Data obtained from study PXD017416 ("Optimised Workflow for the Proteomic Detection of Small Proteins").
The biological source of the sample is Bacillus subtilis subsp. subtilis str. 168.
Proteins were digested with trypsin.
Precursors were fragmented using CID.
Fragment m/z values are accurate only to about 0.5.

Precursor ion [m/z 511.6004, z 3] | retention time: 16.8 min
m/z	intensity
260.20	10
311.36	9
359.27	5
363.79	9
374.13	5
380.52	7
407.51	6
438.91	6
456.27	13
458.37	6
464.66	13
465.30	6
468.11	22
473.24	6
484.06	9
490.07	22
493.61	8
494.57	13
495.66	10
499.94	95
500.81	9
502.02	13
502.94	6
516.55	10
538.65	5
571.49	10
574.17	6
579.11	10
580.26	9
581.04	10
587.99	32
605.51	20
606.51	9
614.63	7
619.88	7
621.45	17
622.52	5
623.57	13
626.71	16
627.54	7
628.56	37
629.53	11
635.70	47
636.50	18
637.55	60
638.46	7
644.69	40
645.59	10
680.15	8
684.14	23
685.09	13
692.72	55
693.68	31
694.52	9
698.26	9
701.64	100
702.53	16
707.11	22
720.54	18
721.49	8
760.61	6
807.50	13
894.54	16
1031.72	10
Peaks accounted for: y12^2 = 701.64, b11^2 = 637.55, y11^2 = 644.69, b11-H2O^2 = 628.56, b10^2 = 587.99, y12^3 = 468.11, y5 = 605.51, y6 = 720.54, b5-H2O = 621.45, y8 = 894.54, y7 = 807.50, b8^2 = 464.66, y9^2 = 516.55, y9 = 1031.72, y2 = 260.20, b6^2 = 363.79, y5 isotope = 606.51, y6 isotope = 721.49, b7^2 = 407.51, y4 = 458.37, y8-H2O^2 = 438.91, y3 = 359.27, b3 = 374.13, b5-H2O isotope = 622.52
Best hit: MNQKHSSDFVVIK, probability 99%
Modifications: none; Calculated monoisotopic mass: 1531.7817 Da; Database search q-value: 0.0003; Precursor neutral mass: 1531.779 Da